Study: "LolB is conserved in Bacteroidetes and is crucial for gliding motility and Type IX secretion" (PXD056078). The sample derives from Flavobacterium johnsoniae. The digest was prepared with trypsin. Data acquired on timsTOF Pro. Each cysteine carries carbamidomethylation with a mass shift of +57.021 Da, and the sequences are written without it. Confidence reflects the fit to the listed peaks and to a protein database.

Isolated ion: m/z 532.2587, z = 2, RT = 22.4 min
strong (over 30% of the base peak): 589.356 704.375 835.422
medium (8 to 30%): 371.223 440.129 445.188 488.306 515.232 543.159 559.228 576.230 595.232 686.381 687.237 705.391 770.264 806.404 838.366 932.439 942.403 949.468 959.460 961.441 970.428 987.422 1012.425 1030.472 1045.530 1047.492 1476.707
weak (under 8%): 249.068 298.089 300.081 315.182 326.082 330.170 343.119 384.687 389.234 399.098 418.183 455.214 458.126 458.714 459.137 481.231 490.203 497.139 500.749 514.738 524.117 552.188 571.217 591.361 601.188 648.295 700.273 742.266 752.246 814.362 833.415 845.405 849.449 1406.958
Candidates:
  NNMDTVELK, probability 99%
Formula: C43H74N12O17S
Theoretical neutral mass: 1062.5016 Da
Precursor error: +1.2 ppm
Explained intensity: 41%
Bonds covered: 6 of 8
Measured neutral mass: 1062.503 Da
Order not shown by the fragments: E7-K9
Marked peaks:
371.223: y3-H2O
389.234: y3
458.126: b4-NH3
488.306: y4
589.356: y5
686.381: y6-H2O
704.375: y6
835.422: y7
932.439: y8-NH3
949.468: y8